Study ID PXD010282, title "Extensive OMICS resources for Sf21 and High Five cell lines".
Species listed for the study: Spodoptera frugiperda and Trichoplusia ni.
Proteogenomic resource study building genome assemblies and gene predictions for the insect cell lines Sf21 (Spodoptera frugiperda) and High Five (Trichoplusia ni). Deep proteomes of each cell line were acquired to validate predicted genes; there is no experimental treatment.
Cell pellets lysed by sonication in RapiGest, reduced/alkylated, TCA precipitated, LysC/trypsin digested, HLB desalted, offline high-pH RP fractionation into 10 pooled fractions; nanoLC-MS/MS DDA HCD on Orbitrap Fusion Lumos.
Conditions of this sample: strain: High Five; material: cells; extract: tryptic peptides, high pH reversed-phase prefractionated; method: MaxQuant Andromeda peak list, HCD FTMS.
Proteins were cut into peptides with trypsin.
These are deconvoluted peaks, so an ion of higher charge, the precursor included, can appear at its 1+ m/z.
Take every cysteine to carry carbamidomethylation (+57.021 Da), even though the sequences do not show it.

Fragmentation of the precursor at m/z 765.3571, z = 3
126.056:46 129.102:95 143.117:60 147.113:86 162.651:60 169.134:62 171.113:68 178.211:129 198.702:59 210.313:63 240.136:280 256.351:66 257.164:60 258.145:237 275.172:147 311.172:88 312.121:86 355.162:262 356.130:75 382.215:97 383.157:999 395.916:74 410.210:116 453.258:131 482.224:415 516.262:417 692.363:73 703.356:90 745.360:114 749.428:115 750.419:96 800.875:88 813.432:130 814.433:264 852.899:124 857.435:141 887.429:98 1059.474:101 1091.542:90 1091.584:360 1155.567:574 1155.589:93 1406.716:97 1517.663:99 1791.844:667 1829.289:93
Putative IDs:
1. LGSNMSSQGVDEEDRVSLDQK: 90%
PTMs: none
Formula: C91H152N28O39S
Precursor mass error: +0.1 ppm
Backbone bonds with an ion: 7 of 20
Species: Trichoplusia ni
Precursor neutral mass: 2293.049 Da
Peak assignments: y1-H2O = 129.10; a2 = 143.12; y1 = 147.11; b2 = 171.11; b3-H2O = 240.14; b3 = 258.15; y2 = 275.17; b4-NH3 = 355.16; y13++ = 745.36; y14-NH3++ = 800.88; y15++ = 852.90; y16-H2O++ = 887.43; y16 = 1791.84